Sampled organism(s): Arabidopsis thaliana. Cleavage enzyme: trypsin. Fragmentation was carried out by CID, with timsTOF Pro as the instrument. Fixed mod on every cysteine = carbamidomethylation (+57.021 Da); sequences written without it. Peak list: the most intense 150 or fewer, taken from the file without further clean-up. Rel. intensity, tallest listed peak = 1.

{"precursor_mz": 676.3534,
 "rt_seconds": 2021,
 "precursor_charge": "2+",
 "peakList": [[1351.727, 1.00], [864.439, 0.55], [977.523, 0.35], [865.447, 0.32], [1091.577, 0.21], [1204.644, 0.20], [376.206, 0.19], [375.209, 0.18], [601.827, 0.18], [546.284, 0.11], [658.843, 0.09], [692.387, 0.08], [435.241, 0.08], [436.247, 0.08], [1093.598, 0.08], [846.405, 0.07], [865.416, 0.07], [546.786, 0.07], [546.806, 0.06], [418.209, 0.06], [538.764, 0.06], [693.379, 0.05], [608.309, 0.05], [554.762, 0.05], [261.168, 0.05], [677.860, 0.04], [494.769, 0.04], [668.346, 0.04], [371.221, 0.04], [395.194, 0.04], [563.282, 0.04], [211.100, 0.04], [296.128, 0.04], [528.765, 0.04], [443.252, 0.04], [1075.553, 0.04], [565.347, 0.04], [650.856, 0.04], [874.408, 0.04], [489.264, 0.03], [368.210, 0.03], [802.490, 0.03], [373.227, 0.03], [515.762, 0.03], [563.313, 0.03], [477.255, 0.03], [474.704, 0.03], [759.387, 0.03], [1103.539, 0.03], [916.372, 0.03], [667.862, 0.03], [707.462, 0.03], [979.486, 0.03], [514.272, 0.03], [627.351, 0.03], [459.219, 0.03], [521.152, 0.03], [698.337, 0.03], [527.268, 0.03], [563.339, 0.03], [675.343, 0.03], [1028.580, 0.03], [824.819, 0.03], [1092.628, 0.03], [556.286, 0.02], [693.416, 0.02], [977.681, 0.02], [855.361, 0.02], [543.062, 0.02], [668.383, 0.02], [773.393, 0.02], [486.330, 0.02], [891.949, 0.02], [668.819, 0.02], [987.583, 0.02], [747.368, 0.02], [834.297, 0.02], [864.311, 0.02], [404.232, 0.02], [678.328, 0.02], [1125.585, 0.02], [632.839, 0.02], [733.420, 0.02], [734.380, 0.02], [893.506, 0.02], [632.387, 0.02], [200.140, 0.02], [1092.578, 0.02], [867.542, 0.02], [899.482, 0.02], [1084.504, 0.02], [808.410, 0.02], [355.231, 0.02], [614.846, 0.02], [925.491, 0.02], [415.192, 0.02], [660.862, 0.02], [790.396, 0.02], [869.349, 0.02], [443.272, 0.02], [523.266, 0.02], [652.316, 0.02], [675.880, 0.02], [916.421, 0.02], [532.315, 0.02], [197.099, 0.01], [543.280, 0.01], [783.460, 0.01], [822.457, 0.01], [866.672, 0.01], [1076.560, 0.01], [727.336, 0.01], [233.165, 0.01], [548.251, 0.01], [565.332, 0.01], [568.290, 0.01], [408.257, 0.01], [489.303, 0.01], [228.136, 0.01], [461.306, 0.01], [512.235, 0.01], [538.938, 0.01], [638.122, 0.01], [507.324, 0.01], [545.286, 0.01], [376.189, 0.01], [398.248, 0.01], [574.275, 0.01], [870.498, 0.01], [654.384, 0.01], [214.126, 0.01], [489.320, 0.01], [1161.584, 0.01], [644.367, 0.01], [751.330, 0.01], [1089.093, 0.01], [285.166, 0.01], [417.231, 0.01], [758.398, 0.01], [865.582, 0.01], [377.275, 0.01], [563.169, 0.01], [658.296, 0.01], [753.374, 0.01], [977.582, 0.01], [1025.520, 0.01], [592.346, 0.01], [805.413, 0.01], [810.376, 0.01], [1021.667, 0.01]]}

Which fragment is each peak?
y(3) +PYR = 435.241 | y(4) +K = 563.339 | y(5) +E = 692.387 | y(7) +GD = 864.439 | y(8) +L = 977.523 | y(8)++ = 489.264 | y(9)++ +N = 546.284 | y(10) +L = 1204.644 | b(3) +FLN = 375.209 | y(3)-H2O = 417.231 | b(8)-H2O = 899.482 | parent = 1351.727 | y(9)++ M+1 = 546.786 | y(7) M+1 = 865.447

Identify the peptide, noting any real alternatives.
{"FLNLGDEKPYR": "99%"}

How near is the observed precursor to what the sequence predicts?
Calc. m/z 676.3539, error -0.7 ppm.

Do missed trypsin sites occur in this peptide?
Missed cleavages: none.

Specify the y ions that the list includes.
y3, y4, y5, y7, y8, y9 and y10.